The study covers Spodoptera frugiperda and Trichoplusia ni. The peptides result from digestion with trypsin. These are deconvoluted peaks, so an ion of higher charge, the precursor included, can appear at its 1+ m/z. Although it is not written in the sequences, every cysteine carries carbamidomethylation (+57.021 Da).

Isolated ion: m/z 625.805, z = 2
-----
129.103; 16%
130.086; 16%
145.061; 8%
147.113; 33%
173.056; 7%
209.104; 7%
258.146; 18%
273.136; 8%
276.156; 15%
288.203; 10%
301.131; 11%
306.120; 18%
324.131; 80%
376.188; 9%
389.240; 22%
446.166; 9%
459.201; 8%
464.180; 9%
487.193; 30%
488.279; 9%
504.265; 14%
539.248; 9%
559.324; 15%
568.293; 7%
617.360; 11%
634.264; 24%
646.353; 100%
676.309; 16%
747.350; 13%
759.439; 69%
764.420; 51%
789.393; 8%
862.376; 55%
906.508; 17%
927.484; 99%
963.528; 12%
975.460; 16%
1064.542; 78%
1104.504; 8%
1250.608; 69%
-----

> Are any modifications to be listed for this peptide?
Negative.

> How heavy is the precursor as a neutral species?
1249.595 Da, from (m/z − 1.00728) × 2.

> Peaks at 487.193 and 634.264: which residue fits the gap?
Observed difference: 147.071. Matching residue: phenylalanine (F). Residue mass: 147.068.

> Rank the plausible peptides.
- DAHYFLDLEK, probability 99%

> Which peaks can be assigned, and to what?
129.103 is y1-H2O; 130.086 is y1-NH3; 147.113 is y1; 209.104 is internal-AH; 258.146 is y2-H2O; 273.136 is internal-HY-CO; 276.156 is y2; 301.131 is internal-HY; 306.120 is b3-H2O; 324.131 is b3; 376.188 is internal-FLD; 389.240 is y3; 459.201 is a4; 487.193 is b4; 504.265 is y4; 539.248 is internal-YFLD; 568.293 is y9^2; 634.264 is b5; 747.350 is b6; 764.420 is y6; 862.376 is b7; 927.484 is y7; 975.460 is b8; 1064.542 is y8; 1104.504 is b9; 1250.608 is prec

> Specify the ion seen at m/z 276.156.
m/z 276.156, ion y2, the last 2 residues (EK), charge 1+.

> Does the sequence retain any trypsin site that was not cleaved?
None present.

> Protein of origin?
Uncharacterized protein LOC113504329 (LOC113504329, A0A7E5WNR9, Trichoplusia ni), residues 943 to 952.

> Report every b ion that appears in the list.
b3, b4, b5, b6, b7, b8 and b9.